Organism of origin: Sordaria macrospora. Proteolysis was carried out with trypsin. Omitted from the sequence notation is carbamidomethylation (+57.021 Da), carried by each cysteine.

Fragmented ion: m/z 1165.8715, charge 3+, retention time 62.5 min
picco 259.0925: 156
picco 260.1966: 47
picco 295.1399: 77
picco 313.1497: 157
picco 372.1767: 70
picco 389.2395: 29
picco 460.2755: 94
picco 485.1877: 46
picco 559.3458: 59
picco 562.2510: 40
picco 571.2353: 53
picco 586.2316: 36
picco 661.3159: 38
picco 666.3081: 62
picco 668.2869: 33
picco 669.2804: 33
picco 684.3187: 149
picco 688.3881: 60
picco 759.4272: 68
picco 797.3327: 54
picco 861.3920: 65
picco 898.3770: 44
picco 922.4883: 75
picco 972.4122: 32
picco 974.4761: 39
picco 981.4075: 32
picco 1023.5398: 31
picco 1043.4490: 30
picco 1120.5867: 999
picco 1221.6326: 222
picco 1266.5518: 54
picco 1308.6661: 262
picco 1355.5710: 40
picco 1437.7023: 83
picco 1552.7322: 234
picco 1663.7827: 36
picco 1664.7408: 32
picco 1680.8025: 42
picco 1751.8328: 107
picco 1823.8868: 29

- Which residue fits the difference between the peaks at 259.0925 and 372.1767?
  Gap: 113.0842 | Match: leucine or isoleucine (L/I) | Residue mass: 113.0841

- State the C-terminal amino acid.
  Lysine [K].

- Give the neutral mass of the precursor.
  3494.593 Da, the result of (m/z minus 1.00728) times 3.

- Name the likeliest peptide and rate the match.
  EEIPSQPEEETTTTTAAQDESTPTYAEVAELK
Estimated confidence: confident

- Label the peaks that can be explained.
  y10: 1120.59
y12: 1308.67
y14: 1552.73
y11: 1221.63
internal PSQ: 313.15
b2: 259.09
b6: 684.32
y16: 1751.83
y4: 460.28
y13: 1437.70
internal PSQ-H2O: 295.14
y8: 922.49
b3: 372.18
y7: 759.43
b6-H2O: 666.31
y6: 688.39
y5: 559.35
y2: 260.20
internal PEEE: 485.19
y15: 1680.80
internal PTYAE: 562.25
internal PTYAEV: 661.32
internal PEEET: 586.23
y15-NH3: 1663.78
internal PSQPEE: 668.29
y9: 1023.54
y3: 389.24

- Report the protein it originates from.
  Uncharacterized protein (SMACR_03978, A0A8S9A0S3), residues 234 to 265.